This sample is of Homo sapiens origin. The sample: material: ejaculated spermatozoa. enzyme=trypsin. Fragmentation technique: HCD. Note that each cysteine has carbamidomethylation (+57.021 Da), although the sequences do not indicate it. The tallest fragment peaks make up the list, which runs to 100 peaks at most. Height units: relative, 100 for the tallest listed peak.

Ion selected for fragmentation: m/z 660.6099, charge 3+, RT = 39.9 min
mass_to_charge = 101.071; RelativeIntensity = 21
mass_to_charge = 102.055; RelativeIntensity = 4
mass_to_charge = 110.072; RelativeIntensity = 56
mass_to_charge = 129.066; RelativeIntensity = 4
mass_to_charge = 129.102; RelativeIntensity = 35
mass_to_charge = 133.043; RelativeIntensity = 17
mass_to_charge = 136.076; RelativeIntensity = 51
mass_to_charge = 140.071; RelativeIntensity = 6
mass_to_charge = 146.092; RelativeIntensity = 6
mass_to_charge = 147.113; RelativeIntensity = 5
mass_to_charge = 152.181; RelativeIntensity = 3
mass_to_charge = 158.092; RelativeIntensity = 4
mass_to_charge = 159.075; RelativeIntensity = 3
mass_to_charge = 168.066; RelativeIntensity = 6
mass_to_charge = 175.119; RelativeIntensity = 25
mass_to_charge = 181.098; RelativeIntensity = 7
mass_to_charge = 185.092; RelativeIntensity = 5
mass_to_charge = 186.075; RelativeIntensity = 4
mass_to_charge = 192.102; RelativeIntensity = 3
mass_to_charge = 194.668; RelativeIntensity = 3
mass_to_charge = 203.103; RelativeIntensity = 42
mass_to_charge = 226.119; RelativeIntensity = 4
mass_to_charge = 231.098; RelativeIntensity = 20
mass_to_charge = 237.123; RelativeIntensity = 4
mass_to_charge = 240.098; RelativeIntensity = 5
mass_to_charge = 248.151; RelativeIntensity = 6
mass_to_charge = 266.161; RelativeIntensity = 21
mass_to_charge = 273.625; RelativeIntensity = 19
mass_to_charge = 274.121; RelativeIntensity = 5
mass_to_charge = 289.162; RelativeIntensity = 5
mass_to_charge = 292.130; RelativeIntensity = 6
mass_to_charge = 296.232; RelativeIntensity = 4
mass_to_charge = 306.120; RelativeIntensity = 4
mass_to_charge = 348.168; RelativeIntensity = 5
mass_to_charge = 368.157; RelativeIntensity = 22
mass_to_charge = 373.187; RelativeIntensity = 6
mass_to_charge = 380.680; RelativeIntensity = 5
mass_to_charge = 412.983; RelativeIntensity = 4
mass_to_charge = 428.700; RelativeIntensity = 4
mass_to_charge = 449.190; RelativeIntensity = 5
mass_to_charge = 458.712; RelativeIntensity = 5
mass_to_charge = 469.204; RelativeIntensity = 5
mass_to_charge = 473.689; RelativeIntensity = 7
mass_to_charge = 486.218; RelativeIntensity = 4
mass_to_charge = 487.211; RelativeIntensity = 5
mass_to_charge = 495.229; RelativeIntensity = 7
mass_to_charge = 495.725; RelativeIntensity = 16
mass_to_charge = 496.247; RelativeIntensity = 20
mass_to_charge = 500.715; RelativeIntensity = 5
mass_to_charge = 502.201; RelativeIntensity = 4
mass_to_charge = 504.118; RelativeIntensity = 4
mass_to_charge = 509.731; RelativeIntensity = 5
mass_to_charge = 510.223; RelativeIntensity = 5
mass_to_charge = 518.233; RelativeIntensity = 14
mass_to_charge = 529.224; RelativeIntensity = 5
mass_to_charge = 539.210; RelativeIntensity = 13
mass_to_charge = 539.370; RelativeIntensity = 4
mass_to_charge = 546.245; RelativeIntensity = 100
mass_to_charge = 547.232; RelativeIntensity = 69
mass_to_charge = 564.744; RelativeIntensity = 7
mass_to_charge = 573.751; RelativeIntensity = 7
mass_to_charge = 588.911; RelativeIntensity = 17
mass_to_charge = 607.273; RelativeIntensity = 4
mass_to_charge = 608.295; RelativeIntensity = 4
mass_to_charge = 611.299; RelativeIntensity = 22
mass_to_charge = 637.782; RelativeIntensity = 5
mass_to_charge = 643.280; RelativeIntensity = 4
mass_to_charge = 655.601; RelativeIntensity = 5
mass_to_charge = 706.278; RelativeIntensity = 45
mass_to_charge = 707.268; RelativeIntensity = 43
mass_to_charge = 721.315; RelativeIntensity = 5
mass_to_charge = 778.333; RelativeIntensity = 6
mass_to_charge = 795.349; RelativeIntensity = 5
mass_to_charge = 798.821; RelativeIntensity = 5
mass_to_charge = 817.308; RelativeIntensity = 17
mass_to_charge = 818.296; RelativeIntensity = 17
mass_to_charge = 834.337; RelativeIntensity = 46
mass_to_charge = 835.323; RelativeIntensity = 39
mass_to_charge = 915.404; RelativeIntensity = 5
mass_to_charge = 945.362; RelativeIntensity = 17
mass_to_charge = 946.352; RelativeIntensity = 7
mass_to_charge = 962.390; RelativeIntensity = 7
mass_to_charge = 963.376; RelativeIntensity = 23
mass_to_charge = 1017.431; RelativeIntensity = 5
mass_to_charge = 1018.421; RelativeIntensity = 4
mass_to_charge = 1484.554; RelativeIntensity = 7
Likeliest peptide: TEHKPCTYQ[+0.9840]QCPCNR, 0.60; or TEHKPCTYQQ[+0.9840]CPCNR, 0.40
The fragments leave the site open.
Protein: Protein MENT (MENT, Q9BUN1)
Organism: Homo sapiens
Precursor neutral mass: 1978.808 Da
Peak assignments under the best match:
| m/z | ion |
|---|---|
| 101.071 | Imm-Q |
| 102.055 | Imm-E |
| 110.072 | Imm-H |
| 133.043 | Imm-C(cam) |
| 136.076 | Imm-Y |
| 158.092 | y1-NH3+ |
| 175.119 | y1+ |
| 203.103 | a2+ |
| 231.098 | b2+ |
| 266.161 | int. HK |
| 273.625 | y4++ |
| 289.162 | y2+ |
| 368.157 | b3+ |
| 449.190 | y3+ |
| 496.247 | b4+ |
| 500.715 | b8-NH3++ |
| 529.224 | y4-NH3+ |
| 546.245 | y4+ |
| 564.744 | b9-H2O++ |
| 573.751 | b9++ |
| 637.782 | b10++ |
| 706.278 | y5+ |
| 817.308 | y6-NH3+ |
| 834.337 | y6+ |
| 946.352 | y7-NH3+ |
| 963.376 | y7+ |
| 1017.431 | b8+ |
| 1484.554 | y11+ |